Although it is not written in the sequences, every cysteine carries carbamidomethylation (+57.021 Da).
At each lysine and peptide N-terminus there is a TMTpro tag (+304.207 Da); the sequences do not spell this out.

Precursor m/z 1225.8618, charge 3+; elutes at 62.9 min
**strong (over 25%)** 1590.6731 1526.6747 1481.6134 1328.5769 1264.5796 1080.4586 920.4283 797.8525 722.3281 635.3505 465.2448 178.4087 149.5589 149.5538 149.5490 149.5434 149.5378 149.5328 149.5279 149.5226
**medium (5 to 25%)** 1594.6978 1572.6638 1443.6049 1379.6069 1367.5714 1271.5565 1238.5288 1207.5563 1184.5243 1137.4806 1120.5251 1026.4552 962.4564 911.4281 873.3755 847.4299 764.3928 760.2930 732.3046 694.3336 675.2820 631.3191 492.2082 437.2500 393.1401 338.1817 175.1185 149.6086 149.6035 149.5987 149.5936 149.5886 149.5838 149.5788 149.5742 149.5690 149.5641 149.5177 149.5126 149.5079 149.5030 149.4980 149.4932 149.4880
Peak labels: 175.12: y1 +R; 338.18: y2 +Y; 635.35: y5 +PSL; 764.39: y6 +E; 911.43: y7 +M[+15.9949]; 1026.46: y8 +D; 1184.52: y10 +GT; 1271.56: y11 +S; 1328.58: y12 +G; 1443.60: y13 +D; 1590.67: y14 +F; 465.24: b1 +C; 722.33: b3 +PC; 920.43: b5 +PT; 1080.46: b6 +C; 1137.48: b7 +G; 1238.53: b8 +T; 1367.57: b9 +E; 1481.61: b10 +N; 1594.70: b11 +I; 847.43: y7-CH4SO; 962.46: y8-CH4SO; 1120.53: y10-CH4SO; 1207.56: y11-CH4SO; 1264.58: y12-CH4SO; 1379.61: y13-CH4SO; 1526.67: y14-CH4SO; 1572.66: y14-H2O; 437.25: a1; 694.33: a3; 393.14: int. YDN; 492.21: int. YDNV
Candidate peptides:
1. CPCPTCGTENIYDNVFDGSGTDM[+15.9949]EPSLYR: high
Mods: oxidation on M23
Molecular formula: C147[13C]7H232N38[15N]2O56S4
Monoisotopic mass: 3674.5594 Da
Precursor mass error: +1.1 ppm
Share of listed intensity explained: 52%
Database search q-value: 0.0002
Taxon: Homo sapiens
Observed mass: 3674.564 Da
Order not fixed by the main ion series: P2-C3, P4-T5, Y12-V15, G20-T21, P25-L27

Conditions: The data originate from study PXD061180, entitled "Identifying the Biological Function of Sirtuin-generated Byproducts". Organism: Homo sapiens. The proteins had been digested by trypsin. Which instrument and fragmentation? Orbitrap Fusion Lumos and HCD.